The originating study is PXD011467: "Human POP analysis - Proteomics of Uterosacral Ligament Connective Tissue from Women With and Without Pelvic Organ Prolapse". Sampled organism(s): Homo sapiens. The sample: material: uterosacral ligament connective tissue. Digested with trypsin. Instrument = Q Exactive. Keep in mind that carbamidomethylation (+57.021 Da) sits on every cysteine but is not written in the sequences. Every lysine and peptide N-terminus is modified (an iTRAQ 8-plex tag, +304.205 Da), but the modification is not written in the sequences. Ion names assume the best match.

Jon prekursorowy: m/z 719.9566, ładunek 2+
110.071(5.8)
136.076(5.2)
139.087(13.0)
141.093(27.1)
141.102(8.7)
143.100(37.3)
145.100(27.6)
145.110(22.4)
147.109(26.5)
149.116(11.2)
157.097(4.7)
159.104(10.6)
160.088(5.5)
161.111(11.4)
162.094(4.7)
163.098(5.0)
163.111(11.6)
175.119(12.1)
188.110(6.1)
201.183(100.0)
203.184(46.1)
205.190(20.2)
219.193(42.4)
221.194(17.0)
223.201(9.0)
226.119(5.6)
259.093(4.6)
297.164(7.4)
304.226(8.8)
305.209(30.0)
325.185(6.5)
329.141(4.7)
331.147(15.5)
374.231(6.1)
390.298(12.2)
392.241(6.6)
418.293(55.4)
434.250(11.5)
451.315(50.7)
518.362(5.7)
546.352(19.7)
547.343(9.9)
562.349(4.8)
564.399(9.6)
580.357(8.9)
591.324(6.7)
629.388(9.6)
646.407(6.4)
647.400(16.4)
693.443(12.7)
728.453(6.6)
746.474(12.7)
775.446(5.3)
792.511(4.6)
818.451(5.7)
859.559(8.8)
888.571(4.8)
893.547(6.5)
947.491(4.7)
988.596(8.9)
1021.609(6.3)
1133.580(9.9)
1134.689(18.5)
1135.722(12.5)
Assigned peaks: b1 (418.293) | y1 (451.315) | intact tag (305.209) | b2 (546.352) | b3 (647.400) | y3 (693.443) | b4 (746.474) | a1 (390.298) | b3-H2O (629.388) | b6 (988.596) | y2 (580.357) | b5 (859.559) | b4-H2O (728.453) | y5 (893.547) | y6 (1021.609) | a2 (518.362) | y2-H2O (562.349) | y4 (792.511)
Candidates: {"LQTVLEK": "99%"}
PTMs: only the fixed ones
Formula: C51[13C]14H115N15[15N]2O18
Theoretical neutral mass: 1437.9016 Da
Precursor mass error: -2.1 ppm
Bond coverage: 6 of 6
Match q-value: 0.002
Observed mass: 1437.899 Da
Order taken from the database: none